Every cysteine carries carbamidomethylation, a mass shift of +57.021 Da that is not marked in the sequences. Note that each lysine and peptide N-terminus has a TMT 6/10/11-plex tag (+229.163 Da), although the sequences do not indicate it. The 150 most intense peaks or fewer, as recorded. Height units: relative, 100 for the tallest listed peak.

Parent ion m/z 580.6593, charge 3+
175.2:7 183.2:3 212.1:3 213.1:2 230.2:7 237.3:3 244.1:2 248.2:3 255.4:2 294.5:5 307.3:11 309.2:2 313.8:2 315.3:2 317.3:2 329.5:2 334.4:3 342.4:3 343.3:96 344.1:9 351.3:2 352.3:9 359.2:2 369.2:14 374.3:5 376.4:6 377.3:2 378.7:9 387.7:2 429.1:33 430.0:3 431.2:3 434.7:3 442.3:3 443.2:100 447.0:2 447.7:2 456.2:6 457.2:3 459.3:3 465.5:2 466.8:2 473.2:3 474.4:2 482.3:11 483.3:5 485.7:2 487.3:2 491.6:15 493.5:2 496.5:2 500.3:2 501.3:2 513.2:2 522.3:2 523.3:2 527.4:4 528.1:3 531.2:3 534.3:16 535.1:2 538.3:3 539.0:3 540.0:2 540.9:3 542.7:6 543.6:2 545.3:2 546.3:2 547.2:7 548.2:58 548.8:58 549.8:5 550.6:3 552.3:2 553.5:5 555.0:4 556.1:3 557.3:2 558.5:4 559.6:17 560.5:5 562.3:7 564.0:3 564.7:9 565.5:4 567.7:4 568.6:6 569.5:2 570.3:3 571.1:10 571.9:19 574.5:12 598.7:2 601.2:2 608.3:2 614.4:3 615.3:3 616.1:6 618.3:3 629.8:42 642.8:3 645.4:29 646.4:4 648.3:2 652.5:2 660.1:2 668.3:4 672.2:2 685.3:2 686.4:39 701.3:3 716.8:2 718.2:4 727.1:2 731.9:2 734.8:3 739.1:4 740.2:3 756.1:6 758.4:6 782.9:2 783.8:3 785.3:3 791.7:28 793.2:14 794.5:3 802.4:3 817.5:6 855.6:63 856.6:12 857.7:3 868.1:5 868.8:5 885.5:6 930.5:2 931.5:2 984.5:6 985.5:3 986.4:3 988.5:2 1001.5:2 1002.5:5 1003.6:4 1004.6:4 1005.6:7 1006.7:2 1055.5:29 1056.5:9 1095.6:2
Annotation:
y1: 175.2
y3: 369.2
y4: 482.3
y5: 645.4
y6: 758.4
y7: 855.6
y8: 984.5
y9: 1055.5
b3: 570.3
b4: 685.3
b4^2+: 343.3
b5^2+: 378.7
b6: 885.5
b6^2+: 443.2
b7^2+: 491.6
b8: 1095.6
b8^2+: 548.2
b9^2+: 629.8
b10^2+: 686.4
y3-NH3: 352.3
y4 M+1: 483.3
y5 M+1: 646.4
y7 M+1: 856.6
y8 M+1: 985.5
y9 M+1: 1056.5
Peptide matches: {"SRPDAEPIYLPPR": "99%"}
Mods: only the fixed ones
Elemental formula: C76[13C]4H127N20[15N]O22
Mass error: -0.5 ppm
Explained intensity: 50%
Bonds covered: 9 of 12
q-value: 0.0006
Source protein: Protein YIF1 (PAPYR_3944, A0ABQ8UNL5)
Taxon: Paratrimastix pyriformis
Neutral mass: 1738.956 Da
Order taken from the database: S1-P3

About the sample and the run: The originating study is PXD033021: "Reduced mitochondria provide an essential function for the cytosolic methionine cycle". The sample derives from Paratrimastix pyriformis. Sample details: material: cells; tmt channels: differential centrifugation subcellular fractions (LOPIT). Protease: trypsin. Instrument: Orbitrap Fusion (fragmentation by CID). Fragments were measured at unit resolution, so match them within 0.5 m/z.